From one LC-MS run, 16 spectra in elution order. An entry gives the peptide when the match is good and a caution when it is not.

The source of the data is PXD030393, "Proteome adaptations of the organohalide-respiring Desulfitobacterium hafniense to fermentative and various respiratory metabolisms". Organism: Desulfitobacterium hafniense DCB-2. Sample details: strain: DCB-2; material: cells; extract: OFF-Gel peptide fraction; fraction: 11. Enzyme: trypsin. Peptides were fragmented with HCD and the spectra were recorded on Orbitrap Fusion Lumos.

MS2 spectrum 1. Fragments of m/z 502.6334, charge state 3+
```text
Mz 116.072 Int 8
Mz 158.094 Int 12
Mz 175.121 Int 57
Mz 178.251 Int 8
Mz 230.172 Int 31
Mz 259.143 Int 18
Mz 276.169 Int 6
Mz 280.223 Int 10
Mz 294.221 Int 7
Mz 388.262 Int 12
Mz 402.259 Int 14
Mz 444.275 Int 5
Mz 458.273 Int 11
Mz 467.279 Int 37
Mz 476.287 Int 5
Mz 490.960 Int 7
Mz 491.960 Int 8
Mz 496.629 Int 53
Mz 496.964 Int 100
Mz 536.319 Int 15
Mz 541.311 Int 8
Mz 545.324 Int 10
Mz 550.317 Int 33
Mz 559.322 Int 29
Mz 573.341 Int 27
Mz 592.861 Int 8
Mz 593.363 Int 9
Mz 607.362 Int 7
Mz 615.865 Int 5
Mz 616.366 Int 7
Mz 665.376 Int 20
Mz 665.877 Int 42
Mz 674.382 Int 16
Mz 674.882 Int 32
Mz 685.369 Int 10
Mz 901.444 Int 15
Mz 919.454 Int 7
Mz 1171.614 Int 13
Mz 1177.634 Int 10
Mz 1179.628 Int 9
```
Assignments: -
Assignment: unassigned

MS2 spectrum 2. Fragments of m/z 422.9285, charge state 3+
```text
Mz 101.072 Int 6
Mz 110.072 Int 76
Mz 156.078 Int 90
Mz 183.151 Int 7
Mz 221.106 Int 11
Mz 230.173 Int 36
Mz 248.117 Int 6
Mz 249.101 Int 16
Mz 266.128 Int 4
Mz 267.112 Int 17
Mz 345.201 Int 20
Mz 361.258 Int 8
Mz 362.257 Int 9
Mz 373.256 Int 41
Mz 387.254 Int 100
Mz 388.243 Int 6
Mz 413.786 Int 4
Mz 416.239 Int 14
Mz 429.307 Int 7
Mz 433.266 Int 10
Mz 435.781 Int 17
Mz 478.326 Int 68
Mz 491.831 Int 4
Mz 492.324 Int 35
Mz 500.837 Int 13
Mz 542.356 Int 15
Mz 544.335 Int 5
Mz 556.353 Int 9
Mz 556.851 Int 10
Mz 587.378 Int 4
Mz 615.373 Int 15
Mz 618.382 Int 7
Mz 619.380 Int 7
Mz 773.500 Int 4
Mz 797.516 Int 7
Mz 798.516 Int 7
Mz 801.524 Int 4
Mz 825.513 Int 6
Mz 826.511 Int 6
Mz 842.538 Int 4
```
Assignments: 156.078 = y1 +H | 345.201 = b1 +(+229.16)-D | 416.239 = b2 +A | 773.500 = b3 +K(+229.16) | 387.254 = b3++ | 435.781 = b4++ +P | 492.324 = b5++ +L | 556.353 = b6++ +Q | 266.128 = y2-H2O | 267.112 = y2-NH3 | 388.243 = a2 | 429.307 = int(AK(+229.16)) | 101.072 = imm Q | 110.072 = imm H | 230.173 = cleaved tag | 556.851 = b6++ M+1
Assignment: (+229.16)-DAK(+229.16)PLQH
ID confidence: very strong, 98%

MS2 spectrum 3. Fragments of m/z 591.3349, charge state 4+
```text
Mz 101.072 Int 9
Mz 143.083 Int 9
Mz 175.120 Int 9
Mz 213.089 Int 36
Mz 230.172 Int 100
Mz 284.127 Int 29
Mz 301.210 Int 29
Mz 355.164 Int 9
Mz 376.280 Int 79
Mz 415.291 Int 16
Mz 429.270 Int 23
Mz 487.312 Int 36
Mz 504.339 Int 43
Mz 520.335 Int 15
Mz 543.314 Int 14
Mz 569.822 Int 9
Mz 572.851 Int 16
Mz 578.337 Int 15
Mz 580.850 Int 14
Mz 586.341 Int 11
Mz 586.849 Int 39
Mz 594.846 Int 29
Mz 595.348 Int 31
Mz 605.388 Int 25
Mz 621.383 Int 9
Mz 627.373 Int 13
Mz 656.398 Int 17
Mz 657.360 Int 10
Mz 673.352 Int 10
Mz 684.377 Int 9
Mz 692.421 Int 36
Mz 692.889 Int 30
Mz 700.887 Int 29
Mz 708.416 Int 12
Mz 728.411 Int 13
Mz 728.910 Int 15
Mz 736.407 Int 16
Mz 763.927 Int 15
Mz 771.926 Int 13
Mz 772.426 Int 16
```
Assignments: 376.280 = y1 +K(+229.16) | 504.339 = y2 +Q | 605.388 = y3 +T | 692.421 = y4 +S | 301.210 = b1 +(+229.16)-A | 429.270 = b2 +Q | 543.314 = b3 +N | 657.360 = b4 +N | 586.849 = b7++ +TGK(+229.16) | 700.887 = b9++ +P(+15.99)D | 736.407 = b10++ +A | 771.926 = b11++ +A | 487.312 = y2-NH3 | 578.337 = b7-NH3++ | 143.083 = int(AA) | 415.291 = int(GK(+229.16)) | 586.341 = int(K(+229.16)P(+15.99)D) | 101.072 = imm Q | 230.172 = cleaved tag | 772.426 = b11++ M+1
Assignment: (+229.16)-AQNNTGK(+229.16)P(+15.99)DAAQSTQK(+229.16)
ID confidence: moderate, 65%

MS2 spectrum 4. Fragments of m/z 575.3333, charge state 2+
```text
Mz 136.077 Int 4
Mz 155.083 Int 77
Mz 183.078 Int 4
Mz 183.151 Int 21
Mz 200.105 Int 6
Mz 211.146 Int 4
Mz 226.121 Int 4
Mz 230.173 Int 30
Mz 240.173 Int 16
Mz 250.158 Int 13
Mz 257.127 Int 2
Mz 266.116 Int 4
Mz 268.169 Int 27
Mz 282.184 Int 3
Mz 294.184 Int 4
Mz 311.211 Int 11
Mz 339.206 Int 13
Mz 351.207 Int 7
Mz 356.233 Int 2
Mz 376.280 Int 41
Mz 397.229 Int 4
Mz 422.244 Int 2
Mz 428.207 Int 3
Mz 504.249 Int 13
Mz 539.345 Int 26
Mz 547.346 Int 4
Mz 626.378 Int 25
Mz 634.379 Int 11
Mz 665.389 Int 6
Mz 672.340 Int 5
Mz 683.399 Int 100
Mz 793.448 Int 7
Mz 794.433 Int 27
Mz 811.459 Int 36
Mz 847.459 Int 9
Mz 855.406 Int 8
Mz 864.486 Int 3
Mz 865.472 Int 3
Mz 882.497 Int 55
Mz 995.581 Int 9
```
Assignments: 376.280 = y1 +K(+229.16) | 539.345 = y2 +Y | 626.378 = y3 +S | 683.399 = y4 +G | 811.459 = y5 +Q | 882.497 = y6 +A | 995.581 = y7 +I | 155.083 = b2 +GP | 268.169 = b3 +I | 339.206 = b4 +A | 665.389 = y4-H2O | 793.448 = y5-H2O | 794.433 = y5-NH3 | 397.229 = y5-H2O++ | 864.486 = y6-H2O | 865.472 = y6-NH3 | 250.158 = b3-H2O | 240.173 = a3 | 311.211 = a4 | 183.151 = int(PI-CO) | 200.105 = int(AQ) | 211.146 = int(PI) | 257.127 = int(AQG) | 282.184 = int(PIA) | 136.077 = imm Y | 230.173 = cleaved tag
Assignment: GPIAQGSYK(+229.16)
ID confidence: very strong, 99%

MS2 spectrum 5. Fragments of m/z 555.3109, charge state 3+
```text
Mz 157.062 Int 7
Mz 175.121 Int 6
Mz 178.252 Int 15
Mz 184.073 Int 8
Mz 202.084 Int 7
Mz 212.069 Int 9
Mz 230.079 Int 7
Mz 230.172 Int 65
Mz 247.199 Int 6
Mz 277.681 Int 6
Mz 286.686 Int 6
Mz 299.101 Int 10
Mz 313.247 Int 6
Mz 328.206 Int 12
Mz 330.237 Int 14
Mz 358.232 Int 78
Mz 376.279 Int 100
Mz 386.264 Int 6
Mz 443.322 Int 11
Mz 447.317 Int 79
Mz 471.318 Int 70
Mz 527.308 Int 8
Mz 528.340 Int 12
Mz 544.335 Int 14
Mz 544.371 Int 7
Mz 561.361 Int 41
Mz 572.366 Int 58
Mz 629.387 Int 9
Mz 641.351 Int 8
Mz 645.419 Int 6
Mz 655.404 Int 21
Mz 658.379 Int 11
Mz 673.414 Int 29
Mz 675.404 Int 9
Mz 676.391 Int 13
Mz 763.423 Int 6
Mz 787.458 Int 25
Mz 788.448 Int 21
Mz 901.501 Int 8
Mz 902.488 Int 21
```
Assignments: 376.279 = y1 +K(+229.16) | 447.317 = y2 +A | 561.361 = y3 +N | 676.391 = y4 +N(+0.98) | 763.423 = y5 +S | 358.232 = b1 +(+229.16)-Q | 471.318 = b2 +L | 572.366 = b3 +T | 673.414 = b4 +T | 787.458 = b5 +N | 901.501 = b6 +N | 544.335 = y3-NH3 | 658.379 = y4-H2O | 655.404 = b4-H2O | 330.237 = a1 | 443.322 = a2 | 544.371 = a3 | 645.419 = a4 | 184.073 = int(NS-H2O) | 202.084 = int(NS) | 230.079 = int(N(+0.98)N) | 230.172 = cleaved tag
Assignment: (+229.16)-QLTTNNSN(+0.98)NAK(+229.16)
ID confidence: strong, 85%
Runners-up: (+229.16)-QLTTNN(+0.98)SNNAK(+229.16) (very weak, 5%)
Same sequence; the site is what is uncertain.

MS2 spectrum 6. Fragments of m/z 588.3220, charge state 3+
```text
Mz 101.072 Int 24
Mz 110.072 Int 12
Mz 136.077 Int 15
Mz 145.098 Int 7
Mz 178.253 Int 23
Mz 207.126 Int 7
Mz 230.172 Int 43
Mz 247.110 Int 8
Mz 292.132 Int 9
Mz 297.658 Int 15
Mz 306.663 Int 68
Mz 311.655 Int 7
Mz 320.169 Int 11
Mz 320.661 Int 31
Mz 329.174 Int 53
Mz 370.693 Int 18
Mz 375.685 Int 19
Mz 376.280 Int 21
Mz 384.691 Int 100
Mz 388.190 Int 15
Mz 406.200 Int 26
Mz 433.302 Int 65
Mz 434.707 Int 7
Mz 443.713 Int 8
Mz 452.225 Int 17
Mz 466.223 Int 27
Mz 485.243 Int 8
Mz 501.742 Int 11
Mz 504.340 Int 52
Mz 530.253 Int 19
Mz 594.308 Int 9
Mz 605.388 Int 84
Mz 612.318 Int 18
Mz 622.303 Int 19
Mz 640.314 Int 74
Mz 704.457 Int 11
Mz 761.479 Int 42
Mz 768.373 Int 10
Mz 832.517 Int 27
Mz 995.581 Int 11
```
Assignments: 376.280 = y1 +K(+229.16) | 433.302 = y2 +G | 504.340 = y3 +A | 605.388 = y4 +T | 704.457 = y5 +V | 761.479 = y6 +G | 832.517 = y7 +A | 995.581 = y8 +Y | 640.314 = b3 +(+229.16)-C(+57.02)P(+15.99)H | 320.661 = b3++ | 768.373 = b4 +Q | 384.691 = b4++ | 466.223 = b5++ +Y | 501.742 = b6++ +A | 530.253 = b7++ +G | 485.243 = b2-H2O | 622.303 = b3-H2O | 311.655 = b3-H2O++ | 375.685 = b4-H2O++ | 612.318 = a3 | 292.132 = int(QY) | 101.072 = imm Q | 110.072 = imm H | 136.077 = imm Y | 230.172 = cleaved tag
Assignment: (+229.16)-C(+57.02)P(+15.99)HQYAGVTAGK(+229.16)
ID confidence: weak, 45%
Runners-up: (+229.16)-C(+57.02)PH(+15.99)QYAGVTAGK(+229.16) (very weak, 30%)
Same sequence; the site is what is uncertain.

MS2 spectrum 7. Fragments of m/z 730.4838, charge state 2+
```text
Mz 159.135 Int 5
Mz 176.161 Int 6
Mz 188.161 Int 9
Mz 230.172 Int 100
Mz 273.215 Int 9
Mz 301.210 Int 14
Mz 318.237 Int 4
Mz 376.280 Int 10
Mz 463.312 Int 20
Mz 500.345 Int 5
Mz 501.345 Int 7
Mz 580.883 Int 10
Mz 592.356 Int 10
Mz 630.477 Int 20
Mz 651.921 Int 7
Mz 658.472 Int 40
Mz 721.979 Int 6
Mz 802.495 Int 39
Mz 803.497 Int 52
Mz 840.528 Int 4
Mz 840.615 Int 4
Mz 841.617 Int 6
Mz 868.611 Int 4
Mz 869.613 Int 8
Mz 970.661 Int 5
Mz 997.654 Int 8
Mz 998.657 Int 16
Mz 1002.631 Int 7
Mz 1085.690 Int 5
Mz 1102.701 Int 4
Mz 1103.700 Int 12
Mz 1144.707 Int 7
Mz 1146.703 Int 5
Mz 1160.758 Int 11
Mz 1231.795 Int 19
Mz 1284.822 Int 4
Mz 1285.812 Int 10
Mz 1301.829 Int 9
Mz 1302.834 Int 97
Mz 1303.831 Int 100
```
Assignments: 376.280 = y1 +K(+229.16) | 463.312 = y2 +S | 592.356 = y3 +E | 802.495 = y5 +PI | 301.210 = b1 +(+229.16)-A | 658.472 = b2 +K(+229.16) | 868.611 = b4 +PI | 997.654 = b5 +E | 273.215 = a1 | 630.477 = a2 | 840.615 = a4 | 230.172 = cleaved tag
Assignment: (+229.16)-AK(+229.16)PIESK(+229.16)
ID confidence: very strong, 98%

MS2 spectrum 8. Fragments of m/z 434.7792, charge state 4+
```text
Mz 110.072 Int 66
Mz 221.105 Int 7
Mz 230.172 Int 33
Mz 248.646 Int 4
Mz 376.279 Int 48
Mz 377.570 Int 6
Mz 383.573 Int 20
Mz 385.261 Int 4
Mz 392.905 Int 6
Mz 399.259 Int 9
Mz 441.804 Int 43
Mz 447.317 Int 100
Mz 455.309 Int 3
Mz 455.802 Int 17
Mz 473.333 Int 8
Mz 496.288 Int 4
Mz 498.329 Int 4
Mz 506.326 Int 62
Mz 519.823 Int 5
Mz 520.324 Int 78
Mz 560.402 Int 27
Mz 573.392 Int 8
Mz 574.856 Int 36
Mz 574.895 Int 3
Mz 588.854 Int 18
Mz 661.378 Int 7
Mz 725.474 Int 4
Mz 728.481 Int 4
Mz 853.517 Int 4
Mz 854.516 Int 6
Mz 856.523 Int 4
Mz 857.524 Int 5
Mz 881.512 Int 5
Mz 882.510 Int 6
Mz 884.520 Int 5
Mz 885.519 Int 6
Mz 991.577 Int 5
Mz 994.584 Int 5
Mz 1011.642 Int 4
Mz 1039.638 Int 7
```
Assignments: 376.279 = y1 +K(+229.16) | 447.317 = y2 +A | 560.402 = y3 +L | 399.259 = b3++ +(+229.16)-K(+229.16)H(+15.99)G | 455.802 = b4++ +L | 1039.638 = b5 +E | 520.324 = b5++ | 588.854 = b6++ +H | 392.905 = b6+++ | 1011.642 = a5 | 110.072 = imm H | 230.172 = cleaved tag
Assignment: (+229.16)-K(+229.16)H(+15.99)GLEHLAK(+229.16)
ID confidence: moderate, 75%

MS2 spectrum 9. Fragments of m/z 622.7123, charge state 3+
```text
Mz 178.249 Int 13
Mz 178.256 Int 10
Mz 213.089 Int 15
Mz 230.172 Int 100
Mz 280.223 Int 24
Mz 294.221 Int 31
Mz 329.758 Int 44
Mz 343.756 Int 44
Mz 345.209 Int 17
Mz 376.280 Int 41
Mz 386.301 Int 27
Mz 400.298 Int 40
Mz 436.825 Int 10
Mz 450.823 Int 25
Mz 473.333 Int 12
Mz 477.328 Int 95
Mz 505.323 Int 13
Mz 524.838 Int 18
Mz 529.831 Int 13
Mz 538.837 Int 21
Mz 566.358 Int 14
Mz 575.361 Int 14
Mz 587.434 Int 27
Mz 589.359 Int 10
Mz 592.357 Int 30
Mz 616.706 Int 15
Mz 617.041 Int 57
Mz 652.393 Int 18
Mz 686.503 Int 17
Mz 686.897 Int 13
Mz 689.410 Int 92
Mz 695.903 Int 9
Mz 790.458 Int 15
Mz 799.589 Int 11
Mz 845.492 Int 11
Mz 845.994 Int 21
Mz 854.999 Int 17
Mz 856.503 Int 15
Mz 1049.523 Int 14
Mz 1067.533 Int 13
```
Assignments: -
Assignment: not identified

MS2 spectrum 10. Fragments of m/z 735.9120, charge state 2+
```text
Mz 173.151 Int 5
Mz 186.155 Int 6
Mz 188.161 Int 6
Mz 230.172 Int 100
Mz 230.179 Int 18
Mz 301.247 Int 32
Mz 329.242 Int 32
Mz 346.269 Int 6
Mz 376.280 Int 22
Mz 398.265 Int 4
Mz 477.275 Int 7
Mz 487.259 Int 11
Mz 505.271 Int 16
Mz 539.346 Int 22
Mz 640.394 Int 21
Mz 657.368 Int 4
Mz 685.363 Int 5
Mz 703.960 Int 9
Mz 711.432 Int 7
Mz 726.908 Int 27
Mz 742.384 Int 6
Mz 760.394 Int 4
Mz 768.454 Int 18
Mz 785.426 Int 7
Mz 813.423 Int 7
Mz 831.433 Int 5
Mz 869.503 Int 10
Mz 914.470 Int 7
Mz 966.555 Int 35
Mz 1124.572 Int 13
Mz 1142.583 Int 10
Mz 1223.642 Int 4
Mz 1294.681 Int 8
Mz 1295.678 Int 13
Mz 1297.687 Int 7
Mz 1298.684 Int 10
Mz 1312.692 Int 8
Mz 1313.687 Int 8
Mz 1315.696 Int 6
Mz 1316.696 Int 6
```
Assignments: 376.280 = y1 +K(+229.16) | 539.346 = y2 +Y | 640.394 = y3 +T | 711.432 = y4 +A | 768.454 = y5 +G | 869.503 = y6 +T | 1142.583 = y8 +C(+57.02)P(+15.99) | 329.242 = b1 +(+229.16)-V | 760.394 = b5 | 831.433 = b6 +A | 1124.572 = y8-H2O | 685.363 = b4-H2O | 742.384 = b5-H2O | 813.423 = b6-H2O | 914.470 = b7-H2O | 301.247 = a1 | 726.908 = p-H2O++ | 230.172 = cleaved tag
Assignment: (+229.16)-VC(+57.02)P(+15.99)TGATYK(+229.16)
ID confidence: moderate, 65%

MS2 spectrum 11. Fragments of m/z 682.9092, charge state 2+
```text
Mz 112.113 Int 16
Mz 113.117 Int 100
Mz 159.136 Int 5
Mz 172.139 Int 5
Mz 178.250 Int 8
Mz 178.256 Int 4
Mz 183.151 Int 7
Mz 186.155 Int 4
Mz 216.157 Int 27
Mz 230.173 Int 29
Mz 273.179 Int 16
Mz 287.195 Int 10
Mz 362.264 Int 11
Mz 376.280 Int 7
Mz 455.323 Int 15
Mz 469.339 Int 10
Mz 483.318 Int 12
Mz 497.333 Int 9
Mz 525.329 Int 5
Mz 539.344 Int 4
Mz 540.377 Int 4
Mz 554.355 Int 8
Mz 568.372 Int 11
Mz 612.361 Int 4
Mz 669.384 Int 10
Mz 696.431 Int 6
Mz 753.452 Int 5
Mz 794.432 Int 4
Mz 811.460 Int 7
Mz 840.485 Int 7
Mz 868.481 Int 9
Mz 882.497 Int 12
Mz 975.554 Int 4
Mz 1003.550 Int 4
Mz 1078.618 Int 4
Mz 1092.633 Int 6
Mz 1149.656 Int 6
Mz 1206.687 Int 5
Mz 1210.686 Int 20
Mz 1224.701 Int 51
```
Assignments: 376.280 = y1 +K(+229.16) | 539.344 = y2 +Y | 868.481 = y6 | 1078.618 = y8 +IP | 287.195 = b1 +(+229.16)-G | 497.333 = b3 +IP | 568.372 = b4 +A | 469.339 = a3 | 540.377 = a4 | 230.173 = cleaved tag
Assignment: (+229.16)-GIPAGNSYK(+229.16)
ID confidence: moderate, 75%

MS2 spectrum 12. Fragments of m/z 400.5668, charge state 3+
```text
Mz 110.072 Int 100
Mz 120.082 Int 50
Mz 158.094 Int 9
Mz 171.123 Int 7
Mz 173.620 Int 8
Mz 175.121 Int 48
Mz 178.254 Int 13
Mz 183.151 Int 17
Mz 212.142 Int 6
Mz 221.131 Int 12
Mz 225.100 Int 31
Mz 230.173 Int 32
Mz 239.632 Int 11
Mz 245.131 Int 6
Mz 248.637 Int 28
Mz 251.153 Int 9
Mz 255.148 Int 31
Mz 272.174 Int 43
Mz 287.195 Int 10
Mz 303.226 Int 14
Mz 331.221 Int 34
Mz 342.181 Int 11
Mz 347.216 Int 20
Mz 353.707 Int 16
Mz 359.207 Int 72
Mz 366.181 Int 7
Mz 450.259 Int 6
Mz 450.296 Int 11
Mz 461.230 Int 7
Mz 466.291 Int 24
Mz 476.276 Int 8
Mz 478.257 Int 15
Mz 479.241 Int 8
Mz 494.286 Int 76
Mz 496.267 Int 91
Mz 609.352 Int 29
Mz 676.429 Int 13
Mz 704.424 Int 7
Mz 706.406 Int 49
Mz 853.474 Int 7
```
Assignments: -
Assignment: unknown

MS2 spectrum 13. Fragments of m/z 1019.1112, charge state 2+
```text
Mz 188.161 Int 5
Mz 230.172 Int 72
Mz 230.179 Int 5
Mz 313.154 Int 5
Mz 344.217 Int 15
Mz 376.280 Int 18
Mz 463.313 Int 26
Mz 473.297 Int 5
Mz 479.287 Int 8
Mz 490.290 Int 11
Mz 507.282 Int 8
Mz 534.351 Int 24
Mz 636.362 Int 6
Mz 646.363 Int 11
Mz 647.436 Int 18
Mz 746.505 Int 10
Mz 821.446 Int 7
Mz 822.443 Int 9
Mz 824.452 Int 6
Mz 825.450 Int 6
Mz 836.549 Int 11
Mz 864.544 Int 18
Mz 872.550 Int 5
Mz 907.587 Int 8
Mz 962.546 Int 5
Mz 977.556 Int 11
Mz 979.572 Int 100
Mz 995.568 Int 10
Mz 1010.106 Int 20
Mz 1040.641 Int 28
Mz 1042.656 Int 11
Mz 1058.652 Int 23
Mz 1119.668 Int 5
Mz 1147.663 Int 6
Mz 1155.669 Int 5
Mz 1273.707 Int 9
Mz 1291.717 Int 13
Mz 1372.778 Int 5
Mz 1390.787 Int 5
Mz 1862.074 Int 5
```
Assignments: 376.280 = y1 +K(+229.16) | 463.313 = y2 +S | 534.351 = y3 +A | 647.436 = y4 +L | 746.505 = y5 +V | 1058.652 = y8 +P(+15.99)AQ | 344.217 = b1 +(+229.16)-N | 507.282 = b2 +Y | 864.544 = b3 +K(+229.16) | 979.572 = b4 +D | 1291.717 = b7 +P(+15.99)AQ | 646.363 = b7++ | 1390.787 = b8 +V | 1040.641 = y8-H2O | 1155.669 = y9-H2O | 962.546 = b4-NH3 | 1273.707 = b7-H2O | 1372.778 = b8-H2O | 479.287 = a2 | 836.549 = a3 | 1010.106 = p-H2O++ | 313.154 = int(P(+15.99)AQ) | 473.297 = int(K(+229.16)D) | 636.362 = int(YK(+229.16)D) | 230.172 = cleaved tag
Assignment: (+229.16)-NYK(+229.16)DP(+15.99)AQVLASK(+229.16)
ID confidence: weak, 45%

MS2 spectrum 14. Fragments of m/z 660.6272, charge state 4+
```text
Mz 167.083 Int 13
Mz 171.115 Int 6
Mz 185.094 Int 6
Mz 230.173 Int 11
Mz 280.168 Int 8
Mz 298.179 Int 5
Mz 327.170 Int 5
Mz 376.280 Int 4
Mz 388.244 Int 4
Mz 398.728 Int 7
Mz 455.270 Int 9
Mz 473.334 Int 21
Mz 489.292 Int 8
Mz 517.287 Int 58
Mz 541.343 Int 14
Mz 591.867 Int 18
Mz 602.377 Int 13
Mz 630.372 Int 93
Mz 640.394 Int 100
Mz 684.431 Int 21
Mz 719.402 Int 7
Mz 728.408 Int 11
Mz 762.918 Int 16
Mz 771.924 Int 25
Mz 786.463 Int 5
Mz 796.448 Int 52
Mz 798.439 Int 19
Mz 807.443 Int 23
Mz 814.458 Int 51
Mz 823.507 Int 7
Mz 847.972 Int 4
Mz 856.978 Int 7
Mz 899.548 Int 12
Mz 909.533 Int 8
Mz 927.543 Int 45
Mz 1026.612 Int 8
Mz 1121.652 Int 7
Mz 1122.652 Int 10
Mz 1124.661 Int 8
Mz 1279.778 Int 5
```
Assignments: 376.280 = y1 +K(+229.16) | 473.334 = y2 +P | 684.431 = y4 +PN | 541.343 = y8++ | 591.867 = y9++ +T | 728.408 = y11++ +C(+57.02)P(+15.99) | 771.924 = y12++ +S | 807.443 = y13++ +A | 856.978 = y14++ +V | 388.244 = b2 +(+229.16)-GT | 517.287 = b3 +E | 630.372 = b4 +I | 814.458 = b6 +PS | 927.543 = b7 +L | 1026.612 = b8 +V | 823.507 = y5-NH3 | 719.402 = y11-H2O++ | 762.918 = y12-H2O++ | 798.439 = y13-H2O++ | 847.972 = y14-H2O++ | 796.448 = b6-H2O | 909.533 = b7-H2O | 489.292 = a3 | 602.377 = a4 | 786.463 = a6 | 899.548 = a7 | 167.083 = int(PS-H2O) | 171.115 = int(VA) | 185.094 = int(PS) | 280.168 = int(IPS-H2O) | 298.179 = int(IPS) | 230.173 = cleaved tag
Assignment: (+229.16)-GTEIPSLVASC(+57.02)P(+15.99)TGAIRPNPK(+229.16)
ID confidence: weak, 50%

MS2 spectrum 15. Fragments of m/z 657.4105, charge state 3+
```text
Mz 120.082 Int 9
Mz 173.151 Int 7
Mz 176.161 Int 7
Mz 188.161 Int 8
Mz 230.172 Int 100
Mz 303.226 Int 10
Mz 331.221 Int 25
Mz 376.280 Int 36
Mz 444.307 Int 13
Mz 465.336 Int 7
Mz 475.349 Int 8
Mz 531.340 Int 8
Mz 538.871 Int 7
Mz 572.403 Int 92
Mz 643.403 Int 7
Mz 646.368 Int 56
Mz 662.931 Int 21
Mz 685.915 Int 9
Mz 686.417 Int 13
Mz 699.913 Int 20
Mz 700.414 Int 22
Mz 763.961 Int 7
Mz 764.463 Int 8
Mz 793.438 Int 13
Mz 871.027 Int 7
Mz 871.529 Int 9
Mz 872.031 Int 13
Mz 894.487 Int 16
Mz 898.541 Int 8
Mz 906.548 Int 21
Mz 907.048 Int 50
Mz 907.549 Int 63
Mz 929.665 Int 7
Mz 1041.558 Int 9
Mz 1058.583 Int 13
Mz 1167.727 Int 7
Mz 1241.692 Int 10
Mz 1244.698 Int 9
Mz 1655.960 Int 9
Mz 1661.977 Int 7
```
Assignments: 376.280 = y1 +K(+229.16) | 475.349 = y2 +V | 572.403 = y3 +P | 929.665 = y4 +K(+229.16) | 465.336 = y4++ | 538.871 = y5++ +F | 662.931 = y7++ +FT | 763.961 = y9++ +SD | 331.221 = b1 +(+229.16)-T | 444.307 = b2 +L | 531.340 = b3 +S | 646.368 = b4 +D | 793.438 = b5 +F | 894.487 = b6 +T | 1041.558 = b7 +F | 699.913 = b8++ +K(+229.16) | 303.226 = a1 | 120.082 = imm F | 230.172 = cleaved tag | 700.414 = b8++ M+1 | 764.463 = y9++ M+1
Assignment: (+229.16)-TLSDFTFK(+229.16)PVK(+229.16)
ID confidence: very strong, 99%

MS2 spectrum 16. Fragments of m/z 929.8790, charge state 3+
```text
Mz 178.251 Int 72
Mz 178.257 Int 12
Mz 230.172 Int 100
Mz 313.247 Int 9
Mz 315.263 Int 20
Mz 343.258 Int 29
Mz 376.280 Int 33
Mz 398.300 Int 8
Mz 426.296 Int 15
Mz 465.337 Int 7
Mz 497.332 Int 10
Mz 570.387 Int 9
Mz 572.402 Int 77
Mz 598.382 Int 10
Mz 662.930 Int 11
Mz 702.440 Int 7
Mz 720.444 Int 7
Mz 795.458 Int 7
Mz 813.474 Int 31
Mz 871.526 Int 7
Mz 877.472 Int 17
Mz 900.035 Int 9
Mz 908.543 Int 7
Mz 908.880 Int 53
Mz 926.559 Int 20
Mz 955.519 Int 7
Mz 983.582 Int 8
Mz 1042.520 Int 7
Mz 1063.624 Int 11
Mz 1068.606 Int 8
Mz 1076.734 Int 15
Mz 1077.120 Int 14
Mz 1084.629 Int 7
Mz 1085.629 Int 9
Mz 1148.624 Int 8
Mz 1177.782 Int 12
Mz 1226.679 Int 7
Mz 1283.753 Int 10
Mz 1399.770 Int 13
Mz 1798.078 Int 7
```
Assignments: 376.280 = y1 +K(+229.16) | 572.402 = y3 +PV | 465.337 = y4++ +K(+229.16) | 1076.734 = y5 +F | 1177.782 = y6 +T | 662.930 = y7++ +F | 720.444 = y8++ +D | 1798.078 = y12 | 1063.624 = y15++ +SQI | 343.258 = b1 +(+229.16)-L | 877.472 = b6 | 1148.624 = b9 +IGT | 426.296 = b2-CH4SO | 497.332 = b3-CH4SO | 598.382 = b4-CH4SO | 813.474 = b6-CH4SO | 926.559 = b7-CH4SO | 983.582 = b8-CH4SO | 1084.629 = b9-CH4SO | 1399.770 = b12-CH4SO | 315.263 = a1 | 908.543 = p-CH4SO+++ | 230.172 = cleaved tag | 1085.629 = b9-CH4SO M+1
Assignment: (+229.16)-LM(+15.99)ATSQIGTLSDFTFK(+229.16)PVK(+229.16)
ID confidence: very strong, 99%